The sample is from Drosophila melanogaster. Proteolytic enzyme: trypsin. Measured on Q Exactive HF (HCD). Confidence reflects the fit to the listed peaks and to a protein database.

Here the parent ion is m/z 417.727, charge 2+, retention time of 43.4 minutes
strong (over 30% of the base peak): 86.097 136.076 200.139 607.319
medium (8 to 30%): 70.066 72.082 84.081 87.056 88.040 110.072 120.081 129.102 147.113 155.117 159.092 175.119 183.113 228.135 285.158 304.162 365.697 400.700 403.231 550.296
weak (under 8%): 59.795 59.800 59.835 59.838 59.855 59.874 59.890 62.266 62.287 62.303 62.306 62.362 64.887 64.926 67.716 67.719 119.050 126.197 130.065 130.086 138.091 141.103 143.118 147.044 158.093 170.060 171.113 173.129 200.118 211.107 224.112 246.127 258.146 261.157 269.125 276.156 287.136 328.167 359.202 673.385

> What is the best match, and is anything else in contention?
- NLGFVER: 0.99

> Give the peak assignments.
[(175.12, "y1"), (304.16, "y2"), (403.23, "y3"), (550.30, "y4"), (607.32, "y5"), (228.14, "b2"), (285.16, "b3"), (158.09, "y1-NH3"), (287.14, "y2-NH3"), (211.11, "b2-NH3"), (87.06, "a1"), (200.14, "a2"), (143.12, "internal-LG-CO"), (171.11, "internal-LG"), (72.08, "imm. V"), (86.10, "imm. L/I"), (120.08, "imm. F")]

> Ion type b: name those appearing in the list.
b2 and b3.

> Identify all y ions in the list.
y1, y2, y3, y4 and y5.

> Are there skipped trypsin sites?
No site was missed.